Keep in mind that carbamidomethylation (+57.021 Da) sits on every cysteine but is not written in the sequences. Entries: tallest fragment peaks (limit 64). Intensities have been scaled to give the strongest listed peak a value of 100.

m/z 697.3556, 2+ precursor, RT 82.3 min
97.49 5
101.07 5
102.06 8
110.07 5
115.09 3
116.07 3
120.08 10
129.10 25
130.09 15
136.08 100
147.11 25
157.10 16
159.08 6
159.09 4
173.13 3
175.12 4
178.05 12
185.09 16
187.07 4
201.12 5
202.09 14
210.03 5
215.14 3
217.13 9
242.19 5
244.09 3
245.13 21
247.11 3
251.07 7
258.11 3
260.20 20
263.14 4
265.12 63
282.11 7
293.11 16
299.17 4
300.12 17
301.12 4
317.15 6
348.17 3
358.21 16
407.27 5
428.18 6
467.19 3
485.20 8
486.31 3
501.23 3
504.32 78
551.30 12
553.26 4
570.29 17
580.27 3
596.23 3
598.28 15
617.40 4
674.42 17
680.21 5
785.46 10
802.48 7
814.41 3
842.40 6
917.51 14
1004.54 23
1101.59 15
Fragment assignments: immonium Q 101.07, immonium E 102.06, immonium F 120.08, y1-H2O 129.10, y1-NH3 130.09, immonium Y 136.08, y1 147.11, internal PS-CO 157.10, internal PS 185.09, internal PF-CO 217.13, y2-H2O 242.19, internal DQ 244.09, internal PF 245.13, y2 260.20, a2 265.12, internal PSD-H2O 282.11, b2 293.11, internal QGL 299.17, internal PSD 300.12, internal DQG 301.12, internal LPF 358.21, y3 407.27, internal PSDQ 428.18, internal PSDQG 485.20, y4-H2O 486.31, y4 504.32, y10++ 551.30, internal PSDQGL 598.28, y5 617.40, y6 674.42, y7-NH3 785.46, y7 802.48, y8 917.51, y9 1004.54, y10 1101.59
Top hit: YEPSDQGLPFLK
Estimated probability: 99%
Close rivals: -
Calculated mass: 1392.6925 Da; Intensity explained: 81%; Bonds covered: 10 of 11

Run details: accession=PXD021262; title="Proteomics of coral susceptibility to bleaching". Conditions of this sample: organism: Montipora capitata; material: coral tissue and skeletal matrix. The protease here was trypsin. Spectra were recorded on Q Exactive using HCD fragmentation.